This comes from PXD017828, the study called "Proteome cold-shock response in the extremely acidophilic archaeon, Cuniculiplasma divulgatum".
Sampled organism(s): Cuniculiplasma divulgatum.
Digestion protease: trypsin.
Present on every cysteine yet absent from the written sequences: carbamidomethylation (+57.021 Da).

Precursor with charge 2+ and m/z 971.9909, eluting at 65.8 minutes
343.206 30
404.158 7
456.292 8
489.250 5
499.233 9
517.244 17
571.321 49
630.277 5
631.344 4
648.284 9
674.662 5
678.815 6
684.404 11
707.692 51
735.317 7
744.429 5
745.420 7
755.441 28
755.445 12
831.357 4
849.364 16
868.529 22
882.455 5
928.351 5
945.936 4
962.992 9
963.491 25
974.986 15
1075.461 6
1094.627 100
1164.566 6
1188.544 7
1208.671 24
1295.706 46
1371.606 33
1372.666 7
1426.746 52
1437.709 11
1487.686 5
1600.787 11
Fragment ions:
343.206	y3
456.292	y4
571.321	y5
684.404	y6
755.441	y7
868.529	y8
1094.627	y10
1208.671	y11
1295.706	y12
1426.746	y13
404.158	b5
517.244	b6
648.284	b7
735.317	b8
849.364	b9
1075.461	b11
1188.544	b12
1372.666	b14
1487.686	b15
1600.787	b16
499.233	b6-18
630.277	b7-18
831.357	b9-18
489.250	a6
962.992	p-18^2+
963.491	p-17^2+
Sequence: GGTGMIMSNPELAIDLPAR, confident
Mods: none; Molecular formula: C82H139N23O27S2; Precursor mass error: +1.0 ppm; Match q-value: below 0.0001; Taxon: Cuniculiplasma divulgatum; Measured neutral mass: 1941.967 Da